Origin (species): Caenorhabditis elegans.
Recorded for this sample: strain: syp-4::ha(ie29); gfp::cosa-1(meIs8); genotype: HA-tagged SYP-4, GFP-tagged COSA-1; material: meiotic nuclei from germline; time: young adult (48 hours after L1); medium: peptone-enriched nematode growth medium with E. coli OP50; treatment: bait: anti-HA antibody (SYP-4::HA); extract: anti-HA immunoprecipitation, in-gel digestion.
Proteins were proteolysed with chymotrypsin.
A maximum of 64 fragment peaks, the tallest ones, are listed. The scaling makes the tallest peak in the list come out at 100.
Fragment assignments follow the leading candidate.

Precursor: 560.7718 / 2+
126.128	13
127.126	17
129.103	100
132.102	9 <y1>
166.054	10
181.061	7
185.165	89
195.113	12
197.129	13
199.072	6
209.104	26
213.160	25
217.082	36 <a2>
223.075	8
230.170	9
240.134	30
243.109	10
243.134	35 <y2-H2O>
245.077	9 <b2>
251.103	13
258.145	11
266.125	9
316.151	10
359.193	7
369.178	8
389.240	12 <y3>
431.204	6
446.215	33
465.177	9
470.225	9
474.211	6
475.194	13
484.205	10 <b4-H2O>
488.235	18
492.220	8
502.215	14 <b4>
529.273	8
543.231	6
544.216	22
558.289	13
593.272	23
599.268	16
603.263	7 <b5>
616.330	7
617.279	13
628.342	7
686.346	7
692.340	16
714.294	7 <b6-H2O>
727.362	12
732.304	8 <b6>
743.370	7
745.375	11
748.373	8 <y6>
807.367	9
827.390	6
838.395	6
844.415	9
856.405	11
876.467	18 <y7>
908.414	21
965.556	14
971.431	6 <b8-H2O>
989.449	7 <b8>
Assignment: DEKETEKEL, 99%
Modified residues: none | Error: -0.4 ppm | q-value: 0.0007 | Measured neutral mass: 1119.529 Da